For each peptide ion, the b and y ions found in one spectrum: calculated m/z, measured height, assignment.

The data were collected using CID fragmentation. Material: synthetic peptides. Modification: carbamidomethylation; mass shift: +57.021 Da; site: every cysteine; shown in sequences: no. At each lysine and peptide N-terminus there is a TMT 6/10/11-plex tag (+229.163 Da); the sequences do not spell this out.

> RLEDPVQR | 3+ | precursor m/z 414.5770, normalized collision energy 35
175.119 2 y1
250.153 1 y4(2+)
314.703 5 b3(2+)
372.188 3 y6(2+)
372.216 100 b4(2+)
470.277 3 b6(2+)
499.355 41 b2
534.306 4 b7(2+)

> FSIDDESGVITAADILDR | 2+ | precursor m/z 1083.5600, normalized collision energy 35
377.239 16 b1
403.230 3 y3
464.271 20 b2
516.314 57 y4
543.811 2 y10(2+)
577.355 8 b3
631.341 3 y5
680.359 3 y13(2+)
692.382 78 b4
702.378 12 y6
737.873 7 y14(2+)
807.409 100 b5
874.463 21 y8
895.444 4 y17(2+)
936.451 36 b6
987.547 30 y9
1023.483 31 b7
1143.637 18 y11
1179.573 44 b9
1230.669 39 y12
1292.657 26 b10
1359.711 93 y13
1393.705 15 b11
1464.742 8 b12
1474.738 75 y14
1535.779 10 b13
1589.765 22 y15
1650.806 56 b14
1702.849 5 y16
1763.890 4 b15
1789.881 31 y17
1876.974 3 b16
1992.001 40 b17

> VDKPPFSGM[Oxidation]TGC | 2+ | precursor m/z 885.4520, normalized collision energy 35
329.239 10 b1
444.266 100 b2
571.852 6 b6(2+)
615.368 16 b7(2+)
643.879 10 b8(2+)
717.397 35 b9(2+)
767.921 32 b10(2+)
775.275 3 y7
796.431 42 b11(2+)
801.523 87 b3
872.328 6 y8
898.576 6 b4
969.380 74 y9
1142.697 13 b6
1229.729 6 b7
1326.638 55 y10
1441.665 6 y11

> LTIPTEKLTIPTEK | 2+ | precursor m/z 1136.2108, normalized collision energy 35
343.254 3 b1
376.276 10 y1
444.302 12 b2
505.318 3 y2
557.386 23 b3
606.366 2 y3
677.939 3 b8(2+)
694.450 5 y8(2+)
703.419 100 y4
728.463 6 b9(2+)
755.486 2 b5
758.971 2 y9(2+)
785.005 12 b10(2+)
816.503 11 y5
858.021 27 y11(2+)
884.055 2 b12(2+)
884.529 8 b6
914.563 6 y12(2+)
917.551 13 y6
948.577 6 b13(2+)
965.087 17 y13(2+)
1030.635 10 y7
1241.787 9 b7
1354.871 12 b8
1387.892 11 y8
1455.919 21 b9
1516.935 4 y9
1569.003 67 b10
1617.983 3 y10
1715.036 67 y11
1767.103 2 b12
1828.120 4 y12
1896.146 9 b13
1929.167 5 y13

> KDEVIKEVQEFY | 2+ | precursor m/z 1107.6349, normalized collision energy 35
586.251 2 y4
587.428 13 b1
692.390 1 y9(2+)
700.958 34 b6(2+)
702.455 54 b2
765.479 53 b7(2+)
814.362 5 y6
815.013 52 b8(2+)
831.498 14 b3
879.042 55 b9(2+)
930.566 21 b4
943.564 100 b10(2+)
1017.098 62 b11(2+)
1043.650 20 b5
1171.620 19 y7
1284.704 9 y8
1383.772 8 y9
1400.908 7 b6
1512.815 24 y10
1529.951 5 b7
1627.842 8 y11
1629.019 9 b8

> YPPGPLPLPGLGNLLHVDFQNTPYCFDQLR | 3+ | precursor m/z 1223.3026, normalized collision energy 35
393.234 23 b1
416.262 14 y3
490.286 2 b2
531.289 5 y4
587.339 2 b3
644.361 9 b4
678.357 5 y5
741.413 3 b5
838.388 6 y6
854.497 24 b6
901.912 5 y14(2+)
933.546 41 b16(2+)
951.550 2 b7
970.441 26 y15(2+)
983.080 30 b17(2+)
1001.451 2 y7
1026.983 6 y16(2+)
1040.593 56 b18(2+)
1064.634 48 b8
1083.526 5 y17(2+)
1098.504 58 y8
1114.127 12 b19(2+)
1140.547 3 y18(2+)
1161.687 3 b9
1169.058 11 y19(2+)
1178.157 20 b20(2+)
1199.551 14 y9
1235.178 6 b21(2+)
1285.702 30 b22(2+)
1302.637 24 y22(2+)
1313.594 20 y10
1331.792 5 b11
1334.228 2 b23(2+)
1388.814 2 b12
1407.705 14 y24(2+)
1415.760 9 b24(2+)
1441.653 11 y11
1464.247 2 y25(2+)
1495.775 6 b25(2+)
1502.857 5 b13
1512.774 8 y26(2+)
1541.284 17 y27(2+)
1569.310 8 b26(2+)
1588.721 29 y12
1589.811 45 y28(2+)
1615.941 9 b14
1626.823 29 b27(2+)
1638.337 100 y29(2+)
1690.852 5 b28(2+)
1703.748 35 y13
1729.025 23 b15
1747.394 17 b29(2+)
1802.817 21 y14
1939.876 11 y15

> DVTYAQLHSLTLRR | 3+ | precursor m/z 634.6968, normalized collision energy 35
273.180 2 y4(2+)
329.722 2 y5(2+)
331.220 2 y2
345.197 8 b1
373.238 2 y6(2+)
441.767 6 y7(2+)
444.266 4 b2
498.309 2 y8(2+)
545.313 13 b3
562.338 3 y9(2+)
579.311 10 b8(2+)
597.857 6 y10(2+)
622.827 49 b9(2+)
658.436 5 y5
679.389 6 y11(2+)
708.377 18 b4
729.893 11 b11(2+)
745.468 9 y6
779.414 41 b5
786.435 4 b12(2+)
864.486 100 b13(2+)
882.527 4 y7
907.472 27 b6
995.611 5 y8
1020.556 21 b7
1157.615 2 b8

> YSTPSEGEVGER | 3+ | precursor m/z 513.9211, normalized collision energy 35
175.119 4 y1
230.629 4 y4(2+)
304.162 4 y2
323.661 11 y6(2+)
361.183 13 y3
388.183 2 y7(2+)
460.251 9 y4
480.266 100 b2
530.749 7 y10(2+)
581.313 49 b3
589.294 4 y5
646.315 20 y6
775.358 4 y7
862.390 2 y8
959.443 4 y9

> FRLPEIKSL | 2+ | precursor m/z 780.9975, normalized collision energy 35
377.239 9 b1
436.763 2 b5(2+)
493.305 2 b6(2+)
533.340 33 b2
576.392 22 y3
592.882 11 y8(2+)
646.424 19 b3
671.934 80 b7(2+)
689.476 55 y4
715.450 100 b8(2+)
743.477 4 b4
818.518 2 y5
872.519 51 b5
915.571 56 y6
985.603 11 b6
1028.655 39 y7
1184.756 4 y8

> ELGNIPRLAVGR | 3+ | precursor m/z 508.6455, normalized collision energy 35
175.119 11 y1
232.140 4 y2
331.209 11 y3
359.213 19 b1
384.746 15 y7(2+)
402.246 15 y4
441.288 15 y8(2+)
472.297 13 b2
498.309 11 y9(2+)
515.330 23 y5
526.820 8 y10(2+)
529.318 11 b3
561.845 6 b8(2+)
583.362 72 y11(2+)
597.364 21 b9(2+)
643.361 100 b4
646.898 72 b10(2+)
675.409 45 b11(2+)
756.445 26 b5
768.484 4 y7
881.568 19 y8

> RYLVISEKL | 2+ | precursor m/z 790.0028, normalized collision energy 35
386.271 23 b1
489.360 61 y2
545.827 5 b7(2+)
549.335 5 b2
618.402 9 y3
662.419 7 b3
705.434 45 y4
724.456 100 b8(2+)
761.487 25 b4
818.518 26 y5
874.571 24 b5
917.587 16 y6
961.603 7 b6
1030.671 16 y7
1090.646 44 b7
1193.734 54 y8

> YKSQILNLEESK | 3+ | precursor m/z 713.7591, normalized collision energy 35
376.276 10 y1
393.234 1 b1
419.265 3 b3(2+)
463.308 23 y2
474.764 2 y6(2+)
483.295 27 b4(2+)
539.837 28 b5(2+)
587.848 1 y8(2+)
592.350 30 y3
596.379 52 b6(2+)
653.400 100 b7(2+)
695.393 1 y10(2+)
709.942 1 b8(2+)
721.393 24 y4
774.464 45 b9(2+)
834.477 15 y5
838.985 17 b10(2+)
874.022 2 y11(2+)
882.501 6 b11(2+)
948.520 19 y6
965.582 3 b4
1061.604 9 y7
1078.666 4 b5
1174.688 2 y8
1191.750 3 b6
1305.793 1 b7

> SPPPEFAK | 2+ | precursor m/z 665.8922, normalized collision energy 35
317.202 32 b1
376.276 7 y1
410.742 11 y5(2+)
414.255 1 b2
447.313 8 y2
459.268 42 y6(2+)
507.795 100 y7(2+)
594.381 16 y3
723.424 3 y4
737.403 6 b5
820.477 20 y5
884.472 2 b6
917.529 18 y6
955.509 4 b7
1014.582 79 y7

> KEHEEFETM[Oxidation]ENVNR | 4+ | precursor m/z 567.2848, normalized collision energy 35
175.119 4 y1
289.162 16 y2
316.162 2 y5(2+)
328.196 2 b4(3+)
371.210 9 b5(3+)
388.230 27 y3
389.679 25 y6(2+)
420.233 18 b6(3+)
427.268 9 b3(2+)
440.203 51 y7(2+)
463.247 60 b7(3+)
491.790 13 b4(2+)
496.929 65 b8(3+)
502.273 38 y4
504.724 11 y8(2+)
517.556 5 y12(3+)
545.941 73 b9(3+)
556.311 35 b5(2+)
578.259 4 y9(2+)
587.428 4 b1
588.955 67 b10(3+)
626.970 42 b11(3+)
629.845 16 b6(2+)
631.316 64 y5
642.780 4 y10(2+)
659.992 25 b12(3+)
694.367 100 b7(2+)
698.007 22 b13(3+)
744.890 36 b8(2+)
778.351 16 y6
818.408 18 b9(2+)
879.399 13 y7
882.929 7 b10(2+)
1008.441 2 y8